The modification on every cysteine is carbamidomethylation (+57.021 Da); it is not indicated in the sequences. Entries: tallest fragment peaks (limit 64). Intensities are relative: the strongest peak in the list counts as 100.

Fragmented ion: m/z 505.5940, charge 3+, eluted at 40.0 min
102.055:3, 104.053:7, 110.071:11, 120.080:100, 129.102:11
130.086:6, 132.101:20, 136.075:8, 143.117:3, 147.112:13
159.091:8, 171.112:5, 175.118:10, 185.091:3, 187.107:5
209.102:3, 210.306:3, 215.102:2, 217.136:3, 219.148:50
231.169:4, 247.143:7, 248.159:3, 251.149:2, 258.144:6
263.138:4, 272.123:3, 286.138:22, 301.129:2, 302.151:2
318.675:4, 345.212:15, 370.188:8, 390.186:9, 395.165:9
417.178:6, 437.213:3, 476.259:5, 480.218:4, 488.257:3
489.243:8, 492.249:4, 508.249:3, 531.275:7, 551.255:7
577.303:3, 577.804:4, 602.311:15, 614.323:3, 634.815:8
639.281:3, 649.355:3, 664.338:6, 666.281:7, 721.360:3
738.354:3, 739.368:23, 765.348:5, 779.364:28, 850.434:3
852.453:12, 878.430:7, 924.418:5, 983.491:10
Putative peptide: FVDGLMIHAGEPTK 0.99
Elemental formula: C68H107N17O20S
Calculated mass: 1513.7599 Da
Explained intensity: 67%
Measured neutral mass: 1513.760 Da
Fragment ions:
102.055:3 (imm(E)), 104.053:7 (imm(M)), 110.071:11 (imm(H)), 120.080:100 (imm(F)), 129.102:11 (y1-H2O)
130.086:6 (y1-NH3), 132.101:20 (none), 136.075:8 (none), 143.117:3 (internal GL-CO), 147.112:13 (y1)
159.091:8 (none), 171.112:5 (internal GL), 175.118:10 (none), 185.091:3 (none), 187.107:5 (internal VD-CO)
209.102:3 (internal HA), 210.306:3 (none), 215.102:2 (internal VD), 217.136:3 (none), 219.148:50 (a2)
231.169:4 (none), 247.143:7 (b2), 248.159:3 (y2), 251.149:2 (internal IH), 258.144:6 (none)
263.138:4 (none), 272.123:3 (internal VDG), 286.138:22 (internal DGL), 301.129:2 (none), 302.151:2 (internal GLM)
318.675:4 (none), 345.212:15 (y3), 370.188:8 (y7^2), 390.186:9 (none), 395.165:9 (internal HAGE)
417.178:6 (internal DGLM), 437.213:3 (none), 476.259:5 (none), 480.218:4 (none), 488.257:3 (none)
489.243:8 (none), 492.249:4 (y9^2), 508.249:3 (none), 531.275:7 (y5), 551.255:7 (none)
577.303:3 (y11^2), 577.804:4 (y11^2 M+1), 602.311:15 (y6), 614.323:3 (none), 634.815:8 (y12^2)
639.281:3 (none), 649.355:3 (none), 664.338:6 (none), 666.281:7 (none), 721.360:3 (y7-H2O)
738.354:3 (none), 739.368:23 (y7), 765.348:5 (none), 779.364:28 (none), 850.434:3 (none)
852.453:12 (y8), 878.430:7 (none), 924.418:5 (none), 983.491:10 (y9)

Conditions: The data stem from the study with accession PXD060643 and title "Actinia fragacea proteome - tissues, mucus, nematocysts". Sample source (organism): Actinia fragacea. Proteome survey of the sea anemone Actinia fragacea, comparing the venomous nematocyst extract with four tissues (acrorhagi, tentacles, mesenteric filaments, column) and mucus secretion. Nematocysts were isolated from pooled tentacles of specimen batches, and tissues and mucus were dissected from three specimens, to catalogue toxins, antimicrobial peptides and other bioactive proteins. Digestion of the proteins employed trypsin. The peptides were measured on Q Exactive HF.